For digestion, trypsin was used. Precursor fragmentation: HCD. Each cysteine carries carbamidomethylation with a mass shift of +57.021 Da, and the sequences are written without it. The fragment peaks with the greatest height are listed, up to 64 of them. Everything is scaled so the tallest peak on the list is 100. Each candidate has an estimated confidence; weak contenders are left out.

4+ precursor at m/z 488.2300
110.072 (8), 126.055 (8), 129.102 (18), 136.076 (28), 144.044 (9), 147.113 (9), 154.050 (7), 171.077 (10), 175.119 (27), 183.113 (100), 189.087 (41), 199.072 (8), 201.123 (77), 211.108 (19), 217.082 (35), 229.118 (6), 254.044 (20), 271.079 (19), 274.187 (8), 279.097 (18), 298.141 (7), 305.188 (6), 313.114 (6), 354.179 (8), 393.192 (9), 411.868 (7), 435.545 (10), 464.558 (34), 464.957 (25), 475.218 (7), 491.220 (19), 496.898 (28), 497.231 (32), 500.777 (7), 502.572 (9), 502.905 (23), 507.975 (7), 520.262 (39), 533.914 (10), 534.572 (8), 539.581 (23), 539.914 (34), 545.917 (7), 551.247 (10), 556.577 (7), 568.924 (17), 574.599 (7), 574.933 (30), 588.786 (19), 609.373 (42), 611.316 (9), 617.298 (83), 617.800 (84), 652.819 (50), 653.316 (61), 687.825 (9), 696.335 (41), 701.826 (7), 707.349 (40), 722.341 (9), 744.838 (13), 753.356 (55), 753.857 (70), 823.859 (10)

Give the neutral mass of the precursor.
1948.891 Da, from (m/z − 1.00728) × 4.

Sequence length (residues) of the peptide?
A total of 17 residues.

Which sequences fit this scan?
EVSENSAGHNSSWFSRR
Chance of being right: 90%
Other contenders: n/a

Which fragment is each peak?
y1 175.12; y8++ 520.26; y9++ 588.79; y10++ 617.30; y10+++ 411.87; y11++ 652.82; y11+++ 435.55; y12++ 696.34; y12+++ 464.56; y13++ 753.36; y13+++ 502.57; y15+++ 574.60; b2 229.12; y12-NH3++ 687.83; y13-NH3++ 744.84; b2-H2O 211.11; b3-H2O 298.14; a2 201.12; imm H 110.07; y10++ isotope 617.80; y11++ isotope 653.32; y13++ isotope 753.86